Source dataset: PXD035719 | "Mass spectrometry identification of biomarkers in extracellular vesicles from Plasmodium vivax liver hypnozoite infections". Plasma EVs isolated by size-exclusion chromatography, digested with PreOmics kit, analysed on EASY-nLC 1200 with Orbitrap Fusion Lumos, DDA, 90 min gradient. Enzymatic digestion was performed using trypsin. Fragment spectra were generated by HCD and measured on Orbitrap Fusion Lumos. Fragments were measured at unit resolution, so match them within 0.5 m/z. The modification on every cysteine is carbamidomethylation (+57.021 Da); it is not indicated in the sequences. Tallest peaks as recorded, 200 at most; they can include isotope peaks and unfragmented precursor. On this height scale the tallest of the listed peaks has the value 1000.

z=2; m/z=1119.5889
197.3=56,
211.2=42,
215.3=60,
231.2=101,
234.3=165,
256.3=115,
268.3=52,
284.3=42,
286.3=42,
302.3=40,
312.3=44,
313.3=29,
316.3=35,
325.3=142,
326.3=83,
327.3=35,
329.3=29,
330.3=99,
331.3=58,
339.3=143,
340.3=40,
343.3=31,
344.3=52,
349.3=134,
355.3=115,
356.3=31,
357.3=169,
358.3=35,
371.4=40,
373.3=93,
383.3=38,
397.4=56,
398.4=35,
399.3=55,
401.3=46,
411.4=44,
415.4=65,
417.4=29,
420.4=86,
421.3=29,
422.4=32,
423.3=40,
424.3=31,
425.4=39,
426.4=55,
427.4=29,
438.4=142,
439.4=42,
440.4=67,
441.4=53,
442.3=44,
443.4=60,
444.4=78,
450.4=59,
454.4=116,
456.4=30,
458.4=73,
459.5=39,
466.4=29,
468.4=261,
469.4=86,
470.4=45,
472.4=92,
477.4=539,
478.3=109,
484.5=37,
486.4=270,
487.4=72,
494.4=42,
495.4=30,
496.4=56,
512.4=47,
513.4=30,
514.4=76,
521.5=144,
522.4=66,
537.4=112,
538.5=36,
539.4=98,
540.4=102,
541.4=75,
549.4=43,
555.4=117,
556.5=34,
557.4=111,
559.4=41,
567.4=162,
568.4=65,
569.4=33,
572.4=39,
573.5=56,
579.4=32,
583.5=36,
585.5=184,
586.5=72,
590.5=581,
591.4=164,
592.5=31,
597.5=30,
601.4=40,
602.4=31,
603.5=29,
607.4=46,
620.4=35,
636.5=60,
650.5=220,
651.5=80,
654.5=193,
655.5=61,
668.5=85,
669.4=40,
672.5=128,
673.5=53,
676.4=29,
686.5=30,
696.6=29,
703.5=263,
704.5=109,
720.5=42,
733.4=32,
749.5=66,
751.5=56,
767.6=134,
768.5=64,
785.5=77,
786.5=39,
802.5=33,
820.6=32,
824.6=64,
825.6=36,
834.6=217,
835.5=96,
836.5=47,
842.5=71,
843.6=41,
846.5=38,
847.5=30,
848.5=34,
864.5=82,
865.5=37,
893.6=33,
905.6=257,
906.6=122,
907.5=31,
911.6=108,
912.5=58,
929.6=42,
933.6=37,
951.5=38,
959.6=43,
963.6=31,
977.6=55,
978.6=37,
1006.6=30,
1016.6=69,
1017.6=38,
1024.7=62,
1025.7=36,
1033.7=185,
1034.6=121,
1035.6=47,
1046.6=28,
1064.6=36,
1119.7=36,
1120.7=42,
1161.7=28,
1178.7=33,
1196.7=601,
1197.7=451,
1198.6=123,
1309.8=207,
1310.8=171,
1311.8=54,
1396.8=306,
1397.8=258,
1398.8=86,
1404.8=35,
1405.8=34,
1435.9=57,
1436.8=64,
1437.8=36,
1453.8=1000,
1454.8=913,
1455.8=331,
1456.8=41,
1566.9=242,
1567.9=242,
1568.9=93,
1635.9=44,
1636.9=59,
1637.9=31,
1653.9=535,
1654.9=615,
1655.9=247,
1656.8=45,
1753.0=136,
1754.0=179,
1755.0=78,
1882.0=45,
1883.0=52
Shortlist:
1. AALTEVSLGSIYQAMILGADSK (99%)
Molecular formula: C98H164N24O33S | Matched intensity: 64% | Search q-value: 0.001 | Measured neutral mass: 2237.163 Da | Residues whose order the peaks leave open: A1-L3, S21-K22
Labelled peaks: y2 234.3, b3 256.3, a4 329.3, b4-H2O 339.3, y3 349.3, b4 357.3, b4 M+1 358.3, y4 420.4, y4 M+1 421.3, a5 458.4, b5-H2O 468.4, b5-H2O M+1 469.4, y5 477.4, y5 M+1 478.3, b5 486.4, b5 M+1 487.4, a6 557.4, b6-H2O 567.4, y6-H2O 572.4, b6 585.5, b6 M+1 586.5, y6 590.5, y6 M+1 591.4, b7-H2O 654.5, b7 672.5, b7 M+1 673.5, y7-NH3 686.5, y7 703.5, y7 M+1 704.5, b8-H2O 767.6, b8-H2O M+1 768.5, b8 785.5, b8 M+1 786.5, b9-H2O 824.6, b9-H2O M+1 825.6, y8 834.6, y8 M+1 835.5, b9 842.5, b9 M+1 843.6, y9 905.6, y9 M+1 906.6, b10-H2O 911.6, b10-H2O M+1 912.5, b10 929.6, y10-NH3 1016.6, y10-NH3 M+1 1017.6, b11-H2O 1024.7, b11-H2O M+1 1025.7, y10 1033.7, y10 M+1 1034.6, y11-H2O 1178.7, y11 1196.7, y11 M+1 1197.7, y12 1309.8, y12 M+1 1310.8, y13 1396.8, y13 M+1 1397.8, b14 1404.8, b14 M+1 1405.8, y14-H2O 1435.9, y14-NH3 1436.8, y14-NH3 M+1 1437.8, y14 1453.8, y14 M+1 1454.8, y15 1566.9, y15 M+1 1567.9, y16-H2O 1635.9, y16-NH3 1636.9, y16-NH3 M+1 1637.9, y16 1653.9, y16 M+1 1654.9, y17 1753.0, y17 M+1 1754.0, y18 1882.0, y18 M+1 1883.0